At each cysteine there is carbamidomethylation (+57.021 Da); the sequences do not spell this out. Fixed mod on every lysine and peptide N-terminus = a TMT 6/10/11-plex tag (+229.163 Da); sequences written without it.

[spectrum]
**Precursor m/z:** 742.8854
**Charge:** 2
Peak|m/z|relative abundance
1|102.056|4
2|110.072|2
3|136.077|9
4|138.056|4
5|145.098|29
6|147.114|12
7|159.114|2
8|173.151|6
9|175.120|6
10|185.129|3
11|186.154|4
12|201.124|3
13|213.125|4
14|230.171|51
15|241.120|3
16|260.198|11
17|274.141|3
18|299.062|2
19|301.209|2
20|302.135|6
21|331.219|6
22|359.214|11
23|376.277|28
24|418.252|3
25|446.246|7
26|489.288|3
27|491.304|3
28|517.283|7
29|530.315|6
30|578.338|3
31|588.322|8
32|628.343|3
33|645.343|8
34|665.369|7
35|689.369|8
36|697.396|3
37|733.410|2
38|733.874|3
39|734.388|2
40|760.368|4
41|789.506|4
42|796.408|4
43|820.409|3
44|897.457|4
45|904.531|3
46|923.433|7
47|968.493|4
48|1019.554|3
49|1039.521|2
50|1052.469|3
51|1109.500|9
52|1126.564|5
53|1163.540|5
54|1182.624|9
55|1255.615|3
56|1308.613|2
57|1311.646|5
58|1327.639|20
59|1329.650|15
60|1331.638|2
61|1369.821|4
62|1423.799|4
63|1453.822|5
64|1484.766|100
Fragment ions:
376.277: y1
491.304: y2
897.457: y6
968.493: y7
1126.564: y9
359.214: b1
517.283: b3
588.322: b4
1109.500: b9
645.343: y4-H2O
331.219: a1
489.288: a3
1484.766: prec
102.056: immonium E
230.171: intact tag
First choice: EASASFGDDK
Est. probability: 90%
Other contenders: ESAASFGDDK (5%)
Formula: C58[13C]8H103N13[15N]2O23
Precursor error: +0.1 ppm
Intensity explained: 49%
Cleavages seen: 5 of 9
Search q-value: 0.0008
Observed mass: 1483.756 Da
Order not fixed by the main ion series: A2-S3, S5-D8

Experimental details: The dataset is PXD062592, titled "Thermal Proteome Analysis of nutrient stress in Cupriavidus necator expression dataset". Species sampled: Cupriavidus necator H16. The sample: strain: H16; material: cells. The protein sample was treated with trypsin for digestion. The spectra were recorded on Q Exactive. Multiply charged fragments may be listed at their singly charged m/z, since the data were charge-deconvoluted.